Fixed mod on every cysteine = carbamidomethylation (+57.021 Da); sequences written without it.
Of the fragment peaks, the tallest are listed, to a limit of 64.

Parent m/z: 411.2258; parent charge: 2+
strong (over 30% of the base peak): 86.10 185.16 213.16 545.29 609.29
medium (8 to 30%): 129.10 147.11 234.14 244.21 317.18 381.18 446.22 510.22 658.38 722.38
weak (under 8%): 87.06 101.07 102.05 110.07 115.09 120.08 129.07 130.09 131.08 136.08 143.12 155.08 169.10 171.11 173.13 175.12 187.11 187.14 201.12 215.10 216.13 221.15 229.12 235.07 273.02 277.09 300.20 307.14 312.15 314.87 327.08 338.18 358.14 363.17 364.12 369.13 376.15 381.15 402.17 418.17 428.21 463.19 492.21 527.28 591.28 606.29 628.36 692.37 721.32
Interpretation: VLVEM[Oxidation]SK
Conf.: confident
Formula: C35H64N8O12S; Precursor error: +0.7 ppm; Intensity explained: 83%; Bond coverage: 6 of 6
Fragment ions: [(147.11, "y1"), (234.14, "y2"), (381.18, "y3"), (510.22, "y4"), (609.29, "y5"), (722.38, "y6"), (213.16, "b2"), (129.10, "y1-H2O"), (130.09, "y1-NH3"), (216.13, "y2-H2O"), (317.18, "y3-CH4SO"), (363.17, "y3-H2O"), (446.22, "y4-CH4SO"), (492.21, "y4-H2O"), (545.29, "y5-CH4SO"), (591.28, "y5-H2O"), (658.38, "y6-CH4SO"), (185.16, "a2"), (201.12, "internal VE-CO"), (229.12, "internal VE"), (235.07, "internal M[Oxidation]S"), (277.09, "internal EM[Oxidation]"), (358.14, "internal VEM[Oxidation]-H2O"), (364.12, "internal EM[Oxidation]S"), (376.15, "internal VEM[Oxidation]"), (463.19, "internal VEM[Oxidation]S"), (86.10, "immonium L/I"), (102.05, "immonium E")]

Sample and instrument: The sample was prepared from Entamoeba histolytica HM-1:IMSS. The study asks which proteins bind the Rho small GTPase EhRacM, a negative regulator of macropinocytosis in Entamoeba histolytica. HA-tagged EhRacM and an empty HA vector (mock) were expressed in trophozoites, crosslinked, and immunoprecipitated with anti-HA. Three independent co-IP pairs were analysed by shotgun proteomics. Sample conditions: strain: HM-1:IMSS; material: trophozoites; genotype: HA-EhRacM overexpression; treatment: DSP crosslinking; medium: BIS medium; extract: anti-HA co-immunoprecipitation eluate. Cleavage enzyme: trypsin. Measurements were performed with Orbitrap Fusion Lumos as the instrument.